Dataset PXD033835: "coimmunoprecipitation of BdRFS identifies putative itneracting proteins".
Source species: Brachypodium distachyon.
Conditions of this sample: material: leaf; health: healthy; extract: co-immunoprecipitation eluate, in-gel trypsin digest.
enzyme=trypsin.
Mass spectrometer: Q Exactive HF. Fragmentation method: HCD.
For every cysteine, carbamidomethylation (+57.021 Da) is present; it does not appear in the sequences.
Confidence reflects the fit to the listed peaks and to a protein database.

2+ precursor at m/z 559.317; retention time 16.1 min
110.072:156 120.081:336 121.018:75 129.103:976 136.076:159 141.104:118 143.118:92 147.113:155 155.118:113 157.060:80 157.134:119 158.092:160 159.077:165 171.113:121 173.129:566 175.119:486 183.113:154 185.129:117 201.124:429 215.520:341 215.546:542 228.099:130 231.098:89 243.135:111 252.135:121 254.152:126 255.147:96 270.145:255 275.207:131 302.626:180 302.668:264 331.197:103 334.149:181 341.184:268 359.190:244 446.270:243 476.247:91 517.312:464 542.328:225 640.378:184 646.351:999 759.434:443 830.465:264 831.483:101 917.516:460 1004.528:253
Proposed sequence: LSSAIEASIAR
Probability correct: 99%
Molecular formula: C47H84N14O17 | Calculated mass: 1116.6139 Da | Share of listed intensity explained: 55% | Cleavages seen: 8 of 10 | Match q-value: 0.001 | Source protein: Chloroplast inner envelope protein (LOC104583675, A0A2K2D022) | Taxon: Brachypodium distachyon | Order not fixed by the main ion series: S8-A10
Marked peaks: 646.351: y6, 173.129: a2, 175.119: y1, 517.312: y5, 917.516: y9, 759.434: y7, 201.124: b2, 341.184: b4-H2O, 830.465: y8, 270.145: b3-H2O, 1004.528: y10, 359.190: b4, 446.270: y4, 159.077: int(SA), 158.092: y1-NH3, 183.113: b2-H2O, 157.134: int(AI-CO), 185.129: int(AI), 243.135: int(IE), 331.197: a4